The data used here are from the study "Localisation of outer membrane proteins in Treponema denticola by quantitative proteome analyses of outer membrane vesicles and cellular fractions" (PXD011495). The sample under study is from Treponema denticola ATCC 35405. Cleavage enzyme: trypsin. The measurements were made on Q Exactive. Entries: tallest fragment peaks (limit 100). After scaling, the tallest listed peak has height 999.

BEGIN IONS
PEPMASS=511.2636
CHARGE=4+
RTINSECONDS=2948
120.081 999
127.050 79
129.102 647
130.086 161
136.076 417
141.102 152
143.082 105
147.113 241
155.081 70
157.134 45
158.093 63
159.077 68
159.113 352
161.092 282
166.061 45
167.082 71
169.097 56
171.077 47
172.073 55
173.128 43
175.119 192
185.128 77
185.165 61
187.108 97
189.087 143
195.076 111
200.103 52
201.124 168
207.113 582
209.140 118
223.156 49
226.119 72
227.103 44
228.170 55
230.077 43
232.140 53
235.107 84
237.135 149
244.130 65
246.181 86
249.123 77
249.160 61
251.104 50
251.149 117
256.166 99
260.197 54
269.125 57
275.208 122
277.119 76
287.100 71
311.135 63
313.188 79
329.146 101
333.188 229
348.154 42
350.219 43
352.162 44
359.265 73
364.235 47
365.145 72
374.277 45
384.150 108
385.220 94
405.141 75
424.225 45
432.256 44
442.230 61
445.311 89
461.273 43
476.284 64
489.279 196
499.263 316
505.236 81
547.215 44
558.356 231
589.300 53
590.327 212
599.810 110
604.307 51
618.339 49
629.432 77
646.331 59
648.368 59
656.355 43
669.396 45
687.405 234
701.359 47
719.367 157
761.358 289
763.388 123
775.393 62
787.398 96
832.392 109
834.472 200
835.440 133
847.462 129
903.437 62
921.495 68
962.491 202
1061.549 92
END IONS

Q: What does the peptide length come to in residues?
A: It has 19 residues.

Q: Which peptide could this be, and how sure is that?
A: APGNDYLLHVDKETGVTGR
P(correct): 99%
Close rivals: none close

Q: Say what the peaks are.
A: 175.119 y1+, 232.140 y2+, 333.188 y3+, 432.256 y4+, 489.279 y5+, 590.327 y6+, 719.367 y7+, 847.462 y8+, 962.491 y9+, 1061.549 y10+, 599.810 y11++, 656.355 y12++, 169.097 b2+, 226.119 b3+, 604.307 b17+++, 158.093 y1-NH3+, 701.359 y7-H2O+, 141.102 a2+, 269.125 internal PGN, 287.100 internal GND, 350.219 internal LHV, 352.162 internal HVD, 364.235 internal LLH, 384.150 internal PGND, 547.215 internal PGNDY, 136.076 immonium Y

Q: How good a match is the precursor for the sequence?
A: Using the theoretical m/z of 511.2630, one obtains an error of +1.2 ppm.

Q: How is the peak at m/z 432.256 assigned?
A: That's y4+ at m/z 432.256, in other words the last 4 residues (VTGR), charge 1+.